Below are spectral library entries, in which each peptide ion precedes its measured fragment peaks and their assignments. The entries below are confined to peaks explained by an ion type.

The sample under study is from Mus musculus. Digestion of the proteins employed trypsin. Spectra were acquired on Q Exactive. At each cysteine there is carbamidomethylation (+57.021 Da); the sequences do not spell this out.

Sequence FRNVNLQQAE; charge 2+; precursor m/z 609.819
1000.541 , 31 (b8)
872.478 , 100 (b7)
844.477 , 23 (a7)
744.420 , 54 (b6)
716.421 , 41 (a6)
631.334 , 61 (b5)
517.288 , 15 (b4)
500.769 , 21 (b8²⁺)
492.259 , 13 (b8-NH3²⁺)
428.230 , 17 (b7-NH3²⁺)
372.713 , 20 (b6²⁺)
347.156 , 15 (y3)
329.147 , 30 (y3-H2O)
316.170 , 16 (b5²⁺)
257.125 , 12 (int. QQ)
242.151 , 15 (int. LQ)
219.098 , 41 (y2)
200.104 , 12 (int. QA)
148.061 , 58 (y1)
130.051 , 12 (y1-H2O)
120.081 , 21 (immonium F)
102.056 , 13 (immonium E)
101.072 , 29 (immonium Q)
Probability correct: 99%